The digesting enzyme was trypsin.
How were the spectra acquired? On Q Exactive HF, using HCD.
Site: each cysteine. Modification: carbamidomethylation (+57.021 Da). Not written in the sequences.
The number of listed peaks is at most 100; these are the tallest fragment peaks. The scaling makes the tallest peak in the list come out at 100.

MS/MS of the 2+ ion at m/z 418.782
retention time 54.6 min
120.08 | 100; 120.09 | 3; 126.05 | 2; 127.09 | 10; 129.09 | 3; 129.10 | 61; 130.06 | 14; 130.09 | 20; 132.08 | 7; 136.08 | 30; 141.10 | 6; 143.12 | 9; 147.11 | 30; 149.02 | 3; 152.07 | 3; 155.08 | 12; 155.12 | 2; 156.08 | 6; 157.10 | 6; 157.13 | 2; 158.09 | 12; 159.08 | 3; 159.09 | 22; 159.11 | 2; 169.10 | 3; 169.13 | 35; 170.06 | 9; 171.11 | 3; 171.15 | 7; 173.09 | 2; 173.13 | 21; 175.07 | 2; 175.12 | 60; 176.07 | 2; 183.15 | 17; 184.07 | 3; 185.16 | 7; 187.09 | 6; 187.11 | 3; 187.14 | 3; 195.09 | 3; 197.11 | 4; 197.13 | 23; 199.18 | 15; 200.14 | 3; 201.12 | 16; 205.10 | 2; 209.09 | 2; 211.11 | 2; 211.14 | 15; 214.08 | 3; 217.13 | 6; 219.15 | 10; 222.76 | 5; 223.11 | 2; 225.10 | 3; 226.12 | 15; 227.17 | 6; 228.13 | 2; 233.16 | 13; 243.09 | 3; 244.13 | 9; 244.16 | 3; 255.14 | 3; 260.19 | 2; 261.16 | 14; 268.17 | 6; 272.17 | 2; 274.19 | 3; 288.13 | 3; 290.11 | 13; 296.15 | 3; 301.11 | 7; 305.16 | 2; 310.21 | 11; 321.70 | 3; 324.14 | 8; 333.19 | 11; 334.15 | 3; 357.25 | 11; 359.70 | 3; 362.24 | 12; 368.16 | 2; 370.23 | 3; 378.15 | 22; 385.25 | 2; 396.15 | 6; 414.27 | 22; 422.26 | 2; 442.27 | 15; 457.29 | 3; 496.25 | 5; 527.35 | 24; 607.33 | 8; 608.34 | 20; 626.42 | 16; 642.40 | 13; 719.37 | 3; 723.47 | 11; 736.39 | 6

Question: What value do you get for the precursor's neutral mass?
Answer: In daltons, 835.549, from (m/z − 1.00728) × 2.

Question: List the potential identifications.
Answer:
* IPVIGPLK 0.99

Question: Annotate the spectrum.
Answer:
129.10,y1-H2O
130.09,y1-NH3
147.11,y1
183.15,a2
211.14,b2
260.19,y2
310.21,b3
357.25,y3
362.24,y7++
414.27,y4
527.35,y5
626.42,y6
723.47,y7

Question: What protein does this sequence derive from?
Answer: Lysosomal phospholipase A and acyltransferase (Pla2g15, Q8VEB4), residues 248 to 255.